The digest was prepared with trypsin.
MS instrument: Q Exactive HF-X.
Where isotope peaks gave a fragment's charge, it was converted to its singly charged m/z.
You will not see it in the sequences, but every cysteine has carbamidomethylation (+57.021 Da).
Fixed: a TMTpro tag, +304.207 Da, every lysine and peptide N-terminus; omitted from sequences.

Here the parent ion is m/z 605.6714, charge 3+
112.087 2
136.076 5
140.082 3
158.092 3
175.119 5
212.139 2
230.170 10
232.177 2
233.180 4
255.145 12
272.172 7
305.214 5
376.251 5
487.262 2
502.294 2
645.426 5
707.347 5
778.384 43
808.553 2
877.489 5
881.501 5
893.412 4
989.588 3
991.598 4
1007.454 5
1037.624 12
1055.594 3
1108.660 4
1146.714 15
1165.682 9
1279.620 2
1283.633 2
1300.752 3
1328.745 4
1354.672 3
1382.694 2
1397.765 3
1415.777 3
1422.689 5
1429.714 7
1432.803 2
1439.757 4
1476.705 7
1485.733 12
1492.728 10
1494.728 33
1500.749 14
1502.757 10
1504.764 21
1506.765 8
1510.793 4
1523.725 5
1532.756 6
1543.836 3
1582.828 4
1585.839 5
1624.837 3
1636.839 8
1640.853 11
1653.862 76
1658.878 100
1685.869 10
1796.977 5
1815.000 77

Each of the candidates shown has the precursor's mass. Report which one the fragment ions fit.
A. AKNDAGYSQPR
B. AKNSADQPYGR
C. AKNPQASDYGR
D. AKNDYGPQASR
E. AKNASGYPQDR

A
b and y ions with a match: 16 for A, 6 for B, 6 for C, 8 for D and 7 for E.

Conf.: 0.99
Labelled peaks: imm(R-17) = 112.087, imm(Y) = 136.076, y1-17 = 158.092, y1 = 175.119, y2-17 = 255.145, y2 = 272.172, intact tag = 305.214, b1 = 376.251, y4 = 487.262, y6 = 707.347, y7 = 778.384, b2 = 808.553, y8 = 893.412, y9 = 1007.454, b4 = 1037.624, b5 = 1108.660, b6 = 1165.682, a7 = 1300.752, b7 = 1328.745, b8-18 = 1397.765, b8 = 1415.777, y10 = 1439.757, b9 = 1543.836, p = 1815.000